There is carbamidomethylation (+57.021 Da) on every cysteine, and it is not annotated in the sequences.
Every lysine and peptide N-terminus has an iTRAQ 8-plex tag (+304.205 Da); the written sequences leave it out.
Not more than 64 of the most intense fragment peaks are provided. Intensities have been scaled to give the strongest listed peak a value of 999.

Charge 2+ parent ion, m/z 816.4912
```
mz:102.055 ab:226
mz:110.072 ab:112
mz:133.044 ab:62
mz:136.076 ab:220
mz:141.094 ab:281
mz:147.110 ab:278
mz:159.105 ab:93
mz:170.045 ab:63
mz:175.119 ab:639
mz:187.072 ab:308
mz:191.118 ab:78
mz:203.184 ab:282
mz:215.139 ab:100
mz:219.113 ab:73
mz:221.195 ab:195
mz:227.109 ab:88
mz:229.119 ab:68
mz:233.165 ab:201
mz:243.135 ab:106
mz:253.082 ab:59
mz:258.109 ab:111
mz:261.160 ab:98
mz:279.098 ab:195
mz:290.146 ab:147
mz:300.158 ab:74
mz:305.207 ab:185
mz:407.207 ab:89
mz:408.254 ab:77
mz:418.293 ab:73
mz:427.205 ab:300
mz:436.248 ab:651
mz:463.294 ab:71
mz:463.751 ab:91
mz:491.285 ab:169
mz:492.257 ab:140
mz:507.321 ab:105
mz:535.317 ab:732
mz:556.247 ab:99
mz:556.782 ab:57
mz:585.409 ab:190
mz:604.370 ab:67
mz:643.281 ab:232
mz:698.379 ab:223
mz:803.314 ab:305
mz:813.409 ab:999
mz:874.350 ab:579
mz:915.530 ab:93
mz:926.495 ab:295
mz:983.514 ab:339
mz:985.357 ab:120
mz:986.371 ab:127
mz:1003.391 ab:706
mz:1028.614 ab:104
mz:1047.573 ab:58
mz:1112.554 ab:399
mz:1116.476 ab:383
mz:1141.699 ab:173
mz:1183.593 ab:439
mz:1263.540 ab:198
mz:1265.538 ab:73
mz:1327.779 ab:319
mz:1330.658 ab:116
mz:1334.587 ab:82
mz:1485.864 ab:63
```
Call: WLLTNDIALIR
Assignment confidence: favoured
Precursor neutral mass: 1630.968 Da
Annotated peaks: y1+ 175.119, y5+ 585.409, y8+ 915.530, y9+ 1028.614, y10+ 1141.699, b1+ 491.285, b2+ 604.370, b6+ 1047.573, b9-NH3+ 1327.779, a1+ 463.294

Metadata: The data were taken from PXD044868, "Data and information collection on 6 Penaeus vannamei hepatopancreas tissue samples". The sample was obtained from Penaeus vannamei. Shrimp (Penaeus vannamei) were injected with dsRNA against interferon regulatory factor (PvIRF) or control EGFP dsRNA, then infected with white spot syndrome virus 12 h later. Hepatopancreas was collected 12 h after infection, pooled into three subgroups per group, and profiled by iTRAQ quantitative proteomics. Experimental condition: material: hepatopancreas; treatment: white spot syndrome virus infection; time: 12 h post infection. Digested with trypsin. Which instrument? Q Exactive HF.